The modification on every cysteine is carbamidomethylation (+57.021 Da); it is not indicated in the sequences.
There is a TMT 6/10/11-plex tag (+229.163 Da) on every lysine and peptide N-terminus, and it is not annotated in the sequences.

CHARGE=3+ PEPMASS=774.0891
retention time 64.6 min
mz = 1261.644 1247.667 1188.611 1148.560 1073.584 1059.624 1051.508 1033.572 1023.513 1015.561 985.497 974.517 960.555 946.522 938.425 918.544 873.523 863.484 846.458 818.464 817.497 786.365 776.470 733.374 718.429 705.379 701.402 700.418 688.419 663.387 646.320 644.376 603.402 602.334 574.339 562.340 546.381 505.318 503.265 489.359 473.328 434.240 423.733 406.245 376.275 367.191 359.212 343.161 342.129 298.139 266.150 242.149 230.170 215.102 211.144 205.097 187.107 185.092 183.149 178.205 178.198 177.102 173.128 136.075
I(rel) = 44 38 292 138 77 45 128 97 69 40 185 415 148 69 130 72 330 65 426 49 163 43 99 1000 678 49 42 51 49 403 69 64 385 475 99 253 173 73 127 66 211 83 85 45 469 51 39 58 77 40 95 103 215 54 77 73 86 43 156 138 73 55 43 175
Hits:
#1 EGSVMLQVDVDTVN[+0.9840]GGLK, probability 99%
Chemical formula: C94[13C]8H172N22[15N]2O34S
Precursor mass error: +2.5 ppm
Explained intensity: 60%
Cleavages seen: 16 of 17
Protein match: Selenium-binding protein 2 (Selenbp2, Q63836)
Position in protein: 420-437
Organism: Mus musculus
Observed mass: 2319.245 Da
Residues the ladder does not order: G2-S3
Fragment matches: 376.28 (y1+); 489.36 (y2+); 546.38 (y3+); 603.40 (y4+); 718.43 (y5+); 817.50 (y6+); 918.54 (y7+); 1033.57 (y8+); 1247.67 (y10+); 359.21 (b1+); 503.27 (b3+); 602.33 (b4+); 733.37 (b5+); 846.46 (b6+); 974.52 (b7+); 1073.58 (b8+); 1188.61 (b9+); 701.40 (y5-NH3+); 1015.56 (y8-H2O+); 574.34 (a4+); 705.38 (a5+); 818.46 (a6+); 946.52 (a7+); 187.11 (SV internal); 215.10 (VD internal); 242.15 (LQ internal); 343.16 (QVD internal); 230.17 (intact tag)

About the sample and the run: Source organism: Mus musculus. Sample conditions: run type: fraction series; material: liver; genotype: Hlcs floxed; time: 24 h fasted; tmt mix: eGFP-injected control and iCre-injected Hlcs liver knockout; fraction: 14. The proteins had been digested by trypsin. Run on Orbitrap Fusion Lumos, fragmented with HCD.